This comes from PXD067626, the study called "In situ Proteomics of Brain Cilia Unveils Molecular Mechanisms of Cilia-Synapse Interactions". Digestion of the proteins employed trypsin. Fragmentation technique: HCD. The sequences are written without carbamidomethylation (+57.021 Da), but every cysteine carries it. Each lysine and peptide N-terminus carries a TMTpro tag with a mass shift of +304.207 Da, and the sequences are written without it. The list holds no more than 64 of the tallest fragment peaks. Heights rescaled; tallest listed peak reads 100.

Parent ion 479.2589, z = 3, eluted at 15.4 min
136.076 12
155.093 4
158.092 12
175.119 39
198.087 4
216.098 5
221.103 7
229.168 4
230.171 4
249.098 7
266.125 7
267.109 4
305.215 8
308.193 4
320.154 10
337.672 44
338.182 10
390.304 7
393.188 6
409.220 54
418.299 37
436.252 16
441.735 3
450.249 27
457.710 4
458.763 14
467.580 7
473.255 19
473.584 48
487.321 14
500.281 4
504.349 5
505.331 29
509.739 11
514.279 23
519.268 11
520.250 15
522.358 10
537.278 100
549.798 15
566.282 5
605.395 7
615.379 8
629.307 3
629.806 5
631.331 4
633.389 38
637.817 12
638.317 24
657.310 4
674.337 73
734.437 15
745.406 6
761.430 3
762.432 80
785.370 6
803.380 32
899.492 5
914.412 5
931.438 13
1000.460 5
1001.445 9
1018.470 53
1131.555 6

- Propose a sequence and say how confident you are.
  LSQEHQAYR
Match probability: 0.99
Lower-ranked matches: none close

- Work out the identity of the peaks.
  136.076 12 immonium Y
155.093 4 ?
158.092 12 y1-NH3
175.119 39 y1
198.087 4 SQ-H2O internal
216.098 5 SQ internal
221.103 7 ?
229.168 4 ?
230.171 4 ?
249.098 7 EH-H2O internal
266.125 7 HQ internal
267.109 4 EH internal
305.215 8 tag ion
308.193 4 ?
320.154 10 ?
337.672 44 y5++
338.182 10 y2
390.304 7 a1
393.188 6 y6-H2O++
409.220 54 y3
418.299 37 b1
436.252 16 ?
441.735 3 b5-NH3++
450.249 27 b5++
457.710 4 y7-NH3++
458.763 14 ?
467.580 7 ?
473.255 19 precursor-H2O+++
473.584 48 precursor-NH3+++
487.321 14 b2-H2O
500.281 4 ?
504.349 5 ?
505.331 29 b2
509.739 11 y8++
514.279 23 b6++
519.268 11 y4-H2O
520.250 15 y4-NH3
522.358 10 ?
537.278 100 y4
549.798 15 b7++
566.282 5 ?
605.395 7 a3
615.379 8 b3-H2O
629.307 3 ?
629.806 5 ?
631.331 4 b8++
633.389 38 b3
637.817 12 ?
638.317 24 ?
657.310 4 y5-NH3
674.337 73 y5
734.437 15 a4
745.406 6 b4-NH3
761.430 3 ?
762.432 80 b4
785.370 6 y6-H2O
803.380 32 y6
899.492 5 b5
914.412 5 y7-NH3
931.438 13 y7
1000.460 5 y8-H2O
1001.445 9 y8-NH3
1018.470 53 y8
1131.555 6 ?

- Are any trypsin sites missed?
  Count: 0.

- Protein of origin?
  Bis(5'-nucleosyl)-tetraphosphatase [asymmetrical] (Nudt2, P56380), residues 107 to 115.